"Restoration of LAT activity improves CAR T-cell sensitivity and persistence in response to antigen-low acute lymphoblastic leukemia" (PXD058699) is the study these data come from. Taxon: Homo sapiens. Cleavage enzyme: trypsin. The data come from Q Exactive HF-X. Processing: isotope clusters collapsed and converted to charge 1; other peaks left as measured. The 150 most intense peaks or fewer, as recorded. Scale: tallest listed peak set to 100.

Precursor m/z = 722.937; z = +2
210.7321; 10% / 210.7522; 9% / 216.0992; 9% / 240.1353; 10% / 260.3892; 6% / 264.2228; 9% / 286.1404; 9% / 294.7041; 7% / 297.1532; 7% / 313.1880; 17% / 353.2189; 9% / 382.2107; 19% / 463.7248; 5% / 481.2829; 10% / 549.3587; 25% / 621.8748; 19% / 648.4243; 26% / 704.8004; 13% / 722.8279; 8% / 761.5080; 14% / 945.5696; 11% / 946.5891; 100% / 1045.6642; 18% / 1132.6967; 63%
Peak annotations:
| m/z | ion |
|---|---|
| 264.2228 | y2+ +LK[Label:2H(4)] |
| 549.3587 | y5+ +GEV |
| 648.4243 | y6+ +V |
| 761.5080 | y7+ +I |
| 946.5891 | y9+ +GQ |
| 1045.6642 | y10+ +V |
| 1132.6967 | y11+ +S |
| 313.1880 | b3+ +ALQ |
| 621.8748 | y12-H2O++ |
| 382.2107 | b4-H2O+ |
| 481.2829 | b5-H2O+ |
| 216.0992 | int. QS |
| 286.1404 | int. VGE |
Plausible peptides:
- ALQSVGQIVGEVLK[Label:2H(4)]: high, 99%
Molecular formula: C64H109[2H]4N17O20
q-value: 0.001
From protein: 26S proteasome regulatory subunit 10B (PSMC6, P62333)
Position in protein: 49-62
Species: Homo sapiens
Order not shown by the fragments: A1-Q3, G6-Q7, G10-V12, L13-K14